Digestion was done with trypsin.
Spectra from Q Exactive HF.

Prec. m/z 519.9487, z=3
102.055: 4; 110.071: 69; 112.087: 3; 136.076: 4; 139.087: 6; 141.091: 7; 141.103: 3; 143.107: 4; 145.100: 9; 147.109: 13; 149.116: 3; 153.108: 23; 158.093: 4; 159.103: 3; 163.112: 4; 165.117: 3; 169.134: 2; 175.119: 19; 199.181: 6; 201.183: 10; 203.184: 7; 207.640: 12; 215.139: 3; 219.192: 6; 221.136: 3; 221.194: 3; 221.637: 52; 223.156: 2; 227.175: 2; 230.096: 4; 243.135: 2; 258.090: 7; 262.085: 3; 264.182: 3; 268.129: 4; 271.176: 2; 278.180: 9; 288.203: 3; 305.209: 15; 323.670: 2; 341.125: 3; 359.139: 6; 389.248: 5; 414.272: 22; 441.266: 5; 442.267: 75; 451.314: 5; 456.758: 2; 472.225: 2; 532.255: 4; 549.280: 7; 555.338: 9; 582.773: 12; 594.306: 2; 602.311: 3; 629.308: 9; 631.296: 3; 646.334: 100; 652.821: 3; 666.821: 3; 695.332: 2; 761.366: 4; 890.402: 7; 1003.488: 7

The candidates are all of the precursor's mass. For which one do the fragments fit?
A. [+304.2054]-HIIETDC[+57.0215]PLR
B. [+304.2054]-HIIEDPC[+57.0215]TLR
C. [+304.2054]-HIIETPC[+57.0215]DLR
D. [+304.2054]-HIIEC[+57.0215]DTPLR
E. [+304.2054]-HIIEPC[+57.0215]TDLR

B, namely [+304.2054]-HIIEDPC[+57.0215]TLR. Matched b and y ions per candidate: 8 for A, 13 for B, 8 for C, 8 for D and 8 for E.

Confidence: very strong
Assigned peaks:
| m/z | ion |
|---|---|
| 175.12 | y1+ +R |
| 288.20 | y2+ +L |
| 389.25 | y3+ +T |
| 549.28 | y4+ +C[+57.0215] |
| 646.33 | y5+ +P |
| 323.67 | y5++ |
| 761.37 | y6+ +D |
| 890.40 | y7+ +E |
| 1003.49 | y8+ +I |
| 442.27 | b1+ +[+304.2054]-H |
| 221.64 | b1++ |
| 278.18 | b2++ +I |
| 456.76 | b5++ +IED |
| 158.09 | y1-NH3+ |
| 271.18 | y2-NH3+ |
| 532.26 | y4-NH3+ |
| 629.31 | y5-NH3+ |
| 414.27 | a1+ |
| 199.18 | int(II-CO) |
| 215.14 | int(TL) |
| 227.18 | int(II) |
| 230.10 | int(PC[+57.0215]-CO) |
| 243.14 | int(IE) |
| 258.09 | int(PC[+57.0215]) |
| 262.09 | int(C[+57.0215]T) |
| 341.13 | int(PC[+57.0215]T-H2O) |
| 359.14 | int(PC[+57.0215]T) |
| 472.23 | int(PC[+57.0215]TL) |
| 102.06 | Imm-E |
| 110.07 | Imm-H |
| 112.09 | Imm-R-NH3 |